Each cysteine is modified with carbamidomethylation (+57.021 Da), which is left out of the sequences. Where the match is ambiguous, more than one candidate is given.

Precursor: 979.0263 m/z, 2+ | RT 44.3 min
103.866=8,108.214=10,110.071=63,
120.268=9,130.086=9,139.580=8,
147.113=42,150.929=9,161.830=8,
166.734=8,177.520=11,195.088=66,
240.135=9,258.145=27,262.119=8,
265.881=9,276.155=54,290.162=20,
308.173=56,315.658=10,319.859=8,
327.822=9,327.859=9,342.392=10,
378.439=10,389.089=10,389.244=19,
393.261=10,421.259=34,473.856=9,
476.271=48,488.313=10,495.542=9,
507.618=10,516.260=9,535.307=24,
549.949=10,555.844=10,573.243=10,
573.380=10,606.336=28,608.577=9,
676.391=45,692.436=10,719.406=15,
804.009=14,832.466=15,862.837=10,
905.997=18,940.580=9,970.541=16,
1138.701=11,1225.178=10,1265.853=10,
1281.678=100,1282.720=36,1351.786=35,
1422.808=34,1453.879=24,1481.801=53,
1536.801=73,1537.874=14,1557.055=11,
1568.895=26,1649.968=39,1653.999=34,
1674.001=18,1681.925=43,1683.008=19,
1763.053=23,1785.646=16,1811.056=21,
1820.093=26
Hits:
- HGLINAGYRAIDSLSIEK (almost certain)
Monoisotopic mass: 1956.0429 Da; Error: -2.5 ppm; Bond coverage: 10 of 17; Organism: Homo sapiens; Neutral mass: 1956.038 Da; Order not fixed by the main ion series: H1-G2, G7-D12, S13-L14
Identified fragments:
1281.678	b12
1536.801	y14
195.088	b2
110.071	imm H
308.173	b3
276.155	y2
1481.801	b14
476.271	y4
676.391	y6
1681.925	b16
147.113	y1
421.259	b4
606.336	b6
258.145	y2-18
535.307	b5
290.162	b3-18
389.244	y3
832.466	b16-18(2+)
393.261	a4
130.086	y1-17

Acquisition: Sample organism: Homo sapiens. Proteins were proteolysed with trypsin. Fragmentation: HCD.